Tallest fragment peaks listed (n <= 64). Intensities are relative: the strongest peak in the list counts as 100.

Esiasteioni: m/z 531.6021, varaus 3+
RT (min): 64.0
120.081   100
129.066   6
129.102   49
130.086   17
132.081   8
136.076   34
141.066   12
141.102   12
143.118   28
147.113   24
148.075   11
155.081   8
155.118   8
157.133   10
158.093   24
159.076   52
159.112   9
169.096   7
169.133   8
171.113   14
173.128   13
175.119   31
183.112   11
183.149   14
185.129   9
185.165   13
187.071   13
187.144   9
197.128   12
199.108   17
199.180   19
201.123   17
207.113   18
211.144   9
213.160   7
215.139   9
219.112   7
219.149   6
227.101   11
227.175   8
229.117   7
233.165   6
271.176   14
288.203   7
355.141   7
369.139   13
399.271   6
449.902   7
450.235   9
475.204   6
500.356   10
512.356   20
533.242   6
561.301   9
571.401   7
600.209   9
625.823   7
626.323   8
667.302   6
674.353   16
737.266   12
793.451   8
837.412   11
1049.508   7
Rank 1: ADAPEEEDHVLVLR [90%]
Calculated mass: 1591.7842 Da | Mass error: +0.2 ppm | Species: Homo sapiens
Peak annotations:
y1 +R	175.12
y2 +L	288.20
y4 +LV	500.36
b2 +AD	187.07
y1-NH3	158.09
y2-NH3	271.18
a2	159.08

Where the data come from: Biological source: Homo sapiens. Sample conditions: strain: HEK293T; material: cells; genotype: empty vector; medium: DMEM with 10% fetal bovine serum; time: 48 h after transfection. Protease for the digest: trypsin. How were the spectra acquired? On Q Exactive, using HCD.